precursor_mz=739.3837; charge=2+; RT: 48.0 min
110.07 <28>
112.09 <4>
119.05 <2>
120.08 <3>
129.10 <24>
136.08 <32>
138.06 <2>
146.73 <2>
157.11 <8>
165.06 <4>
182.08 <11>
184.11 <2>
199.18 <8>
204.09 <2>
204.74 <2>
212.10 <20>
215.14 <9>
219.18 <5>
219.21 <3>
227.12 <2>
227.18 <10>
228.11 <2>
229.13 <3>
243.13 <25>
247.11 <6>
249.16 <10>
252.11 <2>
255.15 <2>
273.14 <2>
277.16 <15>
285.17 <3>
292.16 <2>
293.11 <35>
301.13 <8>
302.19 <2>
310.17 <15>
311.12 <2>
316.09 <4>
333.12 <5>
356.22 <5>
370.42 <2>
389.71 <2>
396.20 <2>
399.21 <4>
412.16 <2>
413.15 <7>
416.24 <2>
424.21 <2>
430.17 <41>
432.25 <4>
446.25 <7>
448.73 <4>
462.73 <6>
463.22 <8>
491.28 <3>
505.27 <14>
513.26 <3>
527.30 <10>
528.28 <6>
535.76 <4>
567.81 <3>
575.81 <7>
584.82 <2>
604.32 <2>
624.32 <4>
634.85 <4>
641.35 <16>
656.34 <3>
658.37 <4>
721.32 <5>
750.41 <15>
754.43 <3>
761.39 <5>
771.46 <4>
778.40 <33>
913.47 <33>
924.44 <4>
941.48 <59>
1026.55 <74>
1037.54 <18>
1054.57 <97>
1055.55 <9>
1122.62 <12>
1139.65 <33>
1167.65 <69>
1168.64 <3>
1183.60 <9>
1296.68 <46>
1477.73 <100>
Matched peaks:
  1054.57 b8
  1026.55 a8
  1167.65 b9
  941.48 b7
  1296.68 b10
  293.11 y2-H2O
  913.47 a7
  778.40 b6
  136.08 immonium Y
  110.07 immonium H
  243.13 int. LE
  1037.54 b8-NH3
  641.35 b5
  277.16 int. YL
  750.41 a6
  182.08 y1
  249.16 int. YL-CO
  227.18 int. LL
  527.30 b4
  215.14 int. LE-CO
  199.18 int. LL-CO
  301.13 int. HY
  575.81 b9-NH3 2+
  462.73 b7-NH3 2+
  761.39 b6-NH3
  399.21 b3
  624.32 b5-NH3
  924.44 b7-NH3
  112.09 immonium R-NH3
  285.17 b2
  424.21 y3
  273.14 int. HY-CO
  311.12 y2
  389.71 b6 2+
  252.11 int. NH
Peptide: RQNKNHYLLEY, probability 99%
Modifications: none | Monoisotopic mass: 1476.7474 Da | Intensity explained: 62% | Backbone bonds with an ion: 9 of 10 | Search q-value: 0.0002 | Source protein: SH3 domain-binding protein 4 (SH3BP4, Q9P0V3) | Protein positions: 667-677 | Neutral mass: 1476.753 Da

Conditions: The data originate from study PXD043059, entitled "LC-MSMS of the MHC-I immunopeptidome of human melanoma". Sample organism: Homo sapiens. Sample conditions: extract: MHC class I immunoprecipitated peptides. These are peptides measured without any protease digest. Instrument used: orbitrap.